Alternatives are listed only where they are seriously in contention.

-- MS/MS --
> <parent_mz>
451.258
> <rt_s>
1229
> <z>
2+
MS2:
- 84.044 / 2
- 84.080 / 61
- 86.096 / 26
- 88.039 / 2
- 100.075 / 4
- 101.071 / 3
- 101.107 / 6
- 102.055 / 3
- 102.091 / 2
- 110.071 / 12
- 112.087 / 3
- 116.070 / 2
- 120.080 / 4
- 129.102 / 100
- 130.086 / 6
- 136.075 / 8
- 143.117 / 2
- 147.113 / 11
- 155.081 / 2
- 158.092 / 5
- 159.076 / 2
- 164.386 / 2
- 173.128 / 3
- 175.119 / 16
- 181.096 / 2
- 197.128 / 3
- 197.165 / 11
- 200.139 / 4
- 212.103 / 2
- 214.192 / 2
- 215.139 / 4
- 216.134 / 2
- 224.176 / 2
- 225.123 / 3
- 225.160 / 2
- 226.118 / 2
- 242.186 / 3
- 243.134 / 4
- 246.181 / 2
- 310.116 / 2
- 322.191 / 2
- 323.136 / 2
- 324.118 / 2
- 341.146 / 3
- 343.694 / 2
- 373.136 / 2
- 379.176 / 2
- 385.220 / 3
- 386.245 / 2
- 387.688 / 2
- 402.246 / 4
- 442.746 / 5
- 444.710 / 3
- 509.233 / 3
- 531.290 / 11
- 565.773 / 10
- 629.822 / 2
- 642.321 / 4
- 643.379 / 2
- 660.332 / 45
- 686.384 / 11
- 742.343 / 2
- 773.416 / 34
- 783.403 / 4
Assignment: KIEENIR
Chance of being right: 99%
Modifications: none | Chemical formula: C38H68N12O13 | Neutral mass: 900.501 Da
Identified fragments:
84.080	immonium K-NH3
660.332	y5
773.416	y6
86.096	immonium L/I
175.119	y1
531.290	y4
101.107	a1
442.746	precursor-NH3²⁺
158.092	y1-NH3
642.321	y5-H2O
402.246	y3
112.087	immonium R-NH3
385.220	y3-NH3
102.055	immonium E
242.186	b2
225.160	b2-NH3
373.136	internal EEN
224.176	b2-H2O
214.192	a2
84.044	immonium E-H2O

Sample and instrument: The biological source of the sample is Prevotella intermedia ATCC 25611 = DSM 20706. The sample: strain: ATCC 25611; medium: brain-heart infusion and tryptic soy broth with hemin, vitamin K and cysteine; time: 24 h growth. The protein sample was treated with trypsin for digestion. Tandem mass spectra were obtained on Orbitrap Fusion Lumos.